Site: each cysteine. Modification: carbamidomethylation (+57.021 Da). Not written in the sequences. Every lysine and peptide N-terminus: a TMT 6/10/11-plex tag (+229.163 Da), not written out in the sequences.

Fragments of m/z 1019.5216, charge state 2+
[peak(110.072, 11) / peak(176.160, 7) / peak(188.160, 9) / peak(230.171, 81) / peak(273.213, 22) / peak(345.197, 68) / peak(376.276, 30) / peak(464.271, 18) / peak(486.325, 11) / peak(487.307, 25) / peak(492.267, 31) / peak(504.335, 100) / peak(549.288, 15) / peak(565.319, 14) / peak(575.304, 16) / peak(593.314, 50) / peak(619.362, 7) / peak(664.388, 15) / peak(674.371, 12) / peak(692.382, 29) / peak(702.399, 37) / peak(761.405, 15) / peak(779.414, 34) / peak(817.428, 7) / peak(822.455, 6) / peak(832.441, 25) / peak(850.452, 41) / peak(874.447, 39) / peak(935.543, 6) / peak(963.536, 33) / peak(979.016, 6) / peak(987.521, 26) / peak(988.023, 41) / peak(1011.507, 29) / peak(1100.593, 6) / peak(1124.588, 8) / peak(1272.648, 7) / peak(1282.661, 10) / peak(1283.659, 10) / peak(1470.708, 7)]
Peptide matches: {"DFTVSALHGDM[Oxidation]DQK": "near certain, 99%"}
PTMs: oxidation on M11 | Precursor mass error: +2.1 ppm | Organism: Mus musculus | Observed mass: 2037.029 Da
What each peak is: 110.072: imm. H; 230.171: tag ion; 345.197: b1; 376.276: y1; 464.271: a2; 486.325: y2-H2O; 487.307: y2-NH3; 492.267: b2; 504.335: y2; 565.319: a3; 575.304: b3-H2O; 593.314: b3; 619.362: y3; 664.388: a4; 674.371: b4-H2O; 692.382: b4; 702.399: y4-CH4SO; 761.405: b5-H2O; 779.414: b5; 817.428: y5-CH4SO; 822.455: a6; 832.441: b6-H2O; 850.452: b6; 874.447: y6-CH4SO; 935.543: a7; 963.536: b7; 987.521: p-CH4SO 2+; 988.023: p-CH4SO 2+ isotope; 1011.507: y7-CH4SO; 1100.593: b8; 1124.588: y8-CH4SO; 1272.648: b10; 1282.661: y10-CH4SO; 1283.659: y10-CH4SO isotope; 1470.708: b12-CH4SO

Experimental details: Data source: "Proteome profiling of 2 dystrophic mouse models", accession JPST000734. Sample source (organism): Mus musculus. Experimental condition: strain: C57BL/6 background; material: tibialis anterior muscle; health: mixed: healthy and Duchenne muscular dystrophy models; multiplexed genotypes: wild type, mdx, mdx52 (3 mice each); fraction: IEF fraction 36. The digesting enzyme was trypsin. Recorded with HCD fragmentation (instrument: Q Exactive).